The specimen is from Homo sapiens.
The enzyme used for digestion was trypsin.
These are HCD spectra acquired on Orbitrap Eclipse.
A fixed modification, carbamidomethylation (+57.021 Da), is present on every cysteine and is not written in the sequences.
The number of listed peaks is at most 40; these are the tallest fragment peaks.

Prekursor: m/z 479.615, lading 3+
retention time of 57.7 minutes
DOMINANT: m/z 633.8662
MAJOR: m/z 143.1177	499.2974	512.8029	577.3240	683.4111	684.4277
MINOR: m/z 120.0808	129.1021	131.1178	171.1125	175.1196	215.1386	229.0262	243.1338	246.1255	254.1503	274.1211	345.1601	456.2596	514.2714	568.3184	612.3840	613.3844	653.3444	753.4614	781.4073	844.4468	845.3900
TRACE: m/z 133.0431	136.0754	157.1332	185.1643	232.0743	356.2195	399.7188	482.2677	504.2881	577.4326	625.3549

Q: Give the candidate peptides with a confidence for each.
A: AVLELLQRPGNAR
Estimated confidence: 99%
Other possibilities: nothing close

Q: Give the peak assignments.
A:
143.1177 → a2
171.1125 → b2
175.1196 → y1
215.1386 → LE-CO internal
243.1338 → LE internal
356.2195 → LEL internal
399.7188 → y7^2
456.2596 → y8^2
504.2881 → y9-NH3^2
512.8029 → y9^2
514.2714 → y5
568.3184 → y10-H2O^2
577.3240 → y10^2
625.3549 → y11-NH3^2
633.8662 → y11^2
653.3444 → y6-NH3
781.4073 → y7-NH3

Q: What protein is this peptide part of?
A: Arf-GAP with dual PH domain-containing protein 1 (ADAP1, O75689), residues 8 to 20.

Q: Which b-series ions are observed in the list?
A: b2.